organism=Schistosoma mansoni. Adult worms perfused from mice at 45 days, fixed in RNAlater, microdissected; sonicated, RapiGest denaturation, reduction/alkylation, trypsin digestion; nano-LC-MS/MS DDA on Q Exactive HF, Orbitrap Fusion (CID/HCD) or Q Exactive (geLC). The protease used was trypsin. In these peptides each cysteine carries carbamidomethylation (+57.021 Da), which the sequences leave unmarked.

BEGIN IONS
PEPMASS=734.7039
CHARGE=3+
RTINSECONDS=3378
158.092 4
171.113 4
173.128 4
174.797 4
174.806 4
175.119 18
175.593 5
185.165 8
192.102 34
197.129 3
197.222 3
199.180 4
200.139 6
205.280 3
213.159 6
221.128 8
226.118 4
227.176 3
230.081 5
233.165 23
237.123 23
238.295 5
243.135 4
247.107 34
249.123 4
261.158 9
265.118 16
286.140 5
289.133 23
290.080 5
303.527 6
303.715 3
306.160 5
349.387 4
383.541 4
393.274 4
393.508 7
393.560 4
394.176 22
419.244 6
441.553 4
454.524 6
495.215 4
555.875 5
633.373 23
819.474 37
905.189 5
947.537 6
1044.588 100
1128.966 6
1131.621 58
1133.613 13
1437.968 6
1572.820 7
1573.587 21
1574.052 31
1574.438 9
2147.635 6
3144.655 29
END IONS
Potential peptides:
* YTFIEECKSPQSVTLLMR (99%)
Modifications: only the fixed ones
Molecular formula: C97H156N24O30S2
Monoisotopic mass: 2201.0861 Da
Error: +1.7 ppm
Cleavages seen: 9 of 17
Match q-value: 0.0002
Protein's organism: Schistosoma mansoni
Neutral mass: 2201.090 Da
Fragment matches: 158.092 y(1)-NH3 | 175.119 y(1) | 199.180 LL-CO internal | 221.128 TF-CO internal | 226.118 PQ internal | 227.176 LL internal | 233.165 FI-CO internal | 237.123 a(2) | 243.135 IE internal | 247.107 b(2)-H2O | 249.123 TF internal | 261.158 FI internal | 265.118 b(2) | 289.133 y(2)-NH3 | 290.080 EC internal | 306.160 y(2) | 394.176 b(3)-H2O | 419.244 y(3) | 633.373 y(5) | 819.474 y(7) | 947.537 y(8) | 1044.588 y(9) | 1131.621 y(10)